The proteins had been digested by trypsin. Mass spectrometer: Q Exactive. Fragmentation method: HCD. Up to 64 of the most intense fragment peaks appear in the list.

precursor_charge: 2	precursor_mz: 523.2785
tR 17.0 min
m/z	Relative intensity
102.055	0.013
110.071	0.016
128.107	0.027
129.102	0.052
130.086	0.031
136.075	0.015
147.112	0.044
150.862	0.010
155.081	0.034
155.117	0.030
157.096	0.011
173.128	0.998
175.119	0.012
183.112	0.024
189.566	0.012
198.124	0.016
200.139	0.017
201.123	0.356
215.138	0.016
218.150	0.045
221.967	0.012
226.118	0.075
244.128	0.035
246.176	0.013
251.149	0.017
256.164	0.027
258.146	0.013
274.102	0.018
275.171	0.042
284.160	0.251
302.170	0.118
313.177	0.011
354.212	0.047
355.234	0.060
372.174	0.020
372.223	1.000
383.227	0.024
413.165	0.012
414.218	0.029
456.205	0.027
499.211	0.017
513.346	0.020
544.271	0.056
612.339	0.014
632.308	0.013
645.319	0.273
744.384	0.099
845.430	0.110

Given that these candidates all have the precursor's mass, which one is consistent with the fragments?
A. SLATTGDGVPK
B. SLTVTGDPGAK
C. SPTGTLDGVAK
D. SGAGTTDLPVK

It is B, SLTVTGDPGAK. Tally of matched b and y ions: 4 for A, 11 for B, 2 for C and 1 for D.

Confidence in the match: very high
Annotated peaks: y1 +K at 147.11, y2 +A at 218.15, y3 +G at 275.17, y4 +P at 372.22, y5++ +D at 244.13, y6 +G at 544.27, y7 +T at 645.32, y8 +V at 744.38, y9 +T at 845.43, b2 +SL at 201.12, b3 +T at 302.17, y1-H2O at 129.10, y1-NH3 at 130.09, y2-H2O at 200.14, y3-NH3 at 258.15, y4-H2O at 354.21, y9-H2O++ at 414.22, b2-H2O at 183.11, b3-H2O at 284.16, b4-H2O at 383.23, a2 at 173.13, internal-PG at 155.08, internal-LT at 215.14, internal-PGA at 226.12, internal-TGD at 274.10